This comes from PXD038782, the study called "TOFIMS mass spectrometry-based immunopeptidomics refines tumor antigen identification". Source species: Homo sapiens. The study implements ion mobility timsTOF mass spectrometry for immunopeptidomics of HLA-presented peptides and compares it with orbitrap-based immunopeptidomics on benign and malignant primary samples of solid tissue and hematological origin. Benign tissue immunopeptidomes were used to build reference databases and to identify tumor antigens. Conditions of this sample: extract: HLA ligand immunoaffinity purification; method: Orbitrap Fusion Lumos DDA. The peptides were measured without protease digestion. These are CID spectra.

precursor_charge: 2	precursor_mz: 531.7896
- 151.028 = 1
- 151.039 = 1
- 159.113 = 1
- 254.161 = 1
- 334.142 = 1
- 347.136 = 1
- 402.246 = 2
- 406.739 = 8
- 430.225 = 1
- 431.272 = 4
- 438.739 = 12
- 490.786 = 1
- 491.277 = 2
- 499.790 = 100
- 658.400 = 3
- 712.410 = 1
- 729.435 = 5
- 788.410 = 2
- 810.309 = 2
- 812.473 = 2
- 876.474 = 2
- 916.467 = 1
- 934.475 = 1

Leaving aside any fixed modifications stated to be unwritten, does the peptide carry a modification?
Yes, it has oxidation on M3.

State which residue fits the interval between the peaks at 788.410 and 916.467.
The gap is 128.057, which matches glutamine (Q), residue mass 128.059.

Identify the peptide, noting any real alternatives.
{"SVM[+15.9949]AQVRQK": "99%"}

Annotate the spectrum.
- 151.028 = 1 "?"
- 151.039 = 1 "?"
- 159.113 = 1 "a2"
- 254.161 = 1 "?"
- 334.142 = 1 "b3"
- 347.136 = 1 "int. M[+15.9949]AQ"
- 402.246 = 2 "?"
- 406.739 = 8 "y7-64^2"
- 430.225 = 1 "y7-17^2"
- 431.272 = 4 "y3"
- 438.739 = 12 "y7^2"
- 490.786 = 1 "?"
- 491.277 = 2 "?"
- 499.790 = 100 "prec-64^2"
- 658.400 = 3 "y5"
- 712.410 = 1 "y6-17"
- 729.435 = 5 "y6"
- 788.410 = 2 "b7"
- 810.309 = 2 "?"
- 812.473 = 2 "y7-64"
- 876.474 = 2 "y7"
- 916.467 = 1 "b8"
- 934.475 = 1 "?"

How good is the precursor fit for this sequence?
Referenced to the computed m/z of 531.7899, the error is -0.5 ppm.

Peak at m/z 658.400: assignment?
The peak at m/z 658.400 belongs to y5, i.e. the last 5 residues (QVRQK), charge 1+.